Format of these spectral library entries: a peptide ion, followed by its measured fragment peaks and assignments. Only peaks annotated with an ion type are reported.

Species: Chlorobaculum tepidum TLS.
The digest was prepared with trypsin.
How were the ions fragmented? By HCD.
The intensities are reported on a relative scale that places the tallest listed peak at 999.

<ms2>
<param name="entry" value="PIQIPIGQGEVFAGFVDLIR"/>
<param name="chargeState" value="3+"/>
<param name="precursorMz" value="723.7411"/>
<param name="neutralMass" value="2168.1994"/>
<masses>183.149 186.087 187.071 211.144 219.149 229.118 242.149 247.144 268.165 276.134 339.202 396.225 401.287 424.292 452.287 516.313 549.341 582.288 615.383 662.422 762.450 819.472 847.504 890.509 904.520 1033.567 1037.577 1132.638 1136.645 1322.712</masses>
<heights>226 58 63 153 59 56 48 58 165 54 709 60 244 104 492 142 75 238 240 129 222 999 94 651 84 267 713 156 169 78</heights>
<annotation>"a2" "int. GQ" "int. GE" "b2" "int. VF-CO" "int. EV" "int. IQ" "int. VF" "int. PIG" "int. FAG" "b3" "int. PIGQ" "y3" "a4" "b4" "y4" "b5" "int. PIGQGE" "y5" "b6" "y6" "y7" "b8" "y8" "b9" "b10" "y9" "b11" "y10" "y12"</annotation>
</ms2>
Probability: 99%